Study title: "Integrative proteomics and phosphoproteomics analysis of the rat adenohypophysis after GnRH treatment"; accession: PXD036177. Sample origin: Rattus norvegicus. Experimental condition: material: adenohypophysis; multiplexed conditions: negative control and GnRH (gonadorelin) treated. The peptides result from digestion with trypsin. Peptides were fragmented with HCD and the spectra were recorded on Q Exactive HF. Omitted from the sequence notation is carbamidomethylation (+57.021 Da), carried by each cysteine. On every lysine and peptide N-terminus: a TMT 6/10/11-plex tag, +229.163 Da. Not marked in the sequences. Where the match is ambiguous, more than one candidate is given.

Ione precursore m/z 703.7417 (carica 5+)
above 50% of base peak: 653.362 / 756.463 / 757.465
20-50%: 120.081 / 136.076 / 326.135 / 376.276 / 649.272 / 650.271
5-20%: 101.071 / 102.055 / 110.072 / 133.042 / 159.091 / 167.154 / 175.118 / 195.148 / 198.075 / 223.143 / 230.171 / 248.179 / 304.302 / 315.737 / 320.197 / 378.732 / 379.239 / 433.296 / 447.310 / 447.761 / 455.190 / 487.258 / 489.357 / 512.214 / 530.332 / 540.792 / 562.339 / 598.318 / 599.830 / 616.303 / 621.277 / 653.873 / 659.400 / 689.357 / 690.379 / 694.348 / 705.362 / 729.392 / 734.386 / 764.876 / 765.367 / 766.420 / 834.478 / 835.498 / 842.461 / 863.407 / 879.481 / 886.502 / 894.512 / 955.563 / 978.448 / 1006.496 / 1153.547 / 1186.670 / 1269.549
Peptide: TVTVSCEFFESQDQVPGGENPADTQDAK [low]
Neutral mass: 3513.672 Da
Peak assignments: 376.276 -> y1; 447.310 -> y2; 562.339 -> y3; 764.876 -> y13^2+; 1006.496 -> b7; 101.071 -> imm(Q); 102.055 -> imm(E); 120.081 -> imm(F); 133.042 -> imm(C(cam)); 230.171 -> cleaved tag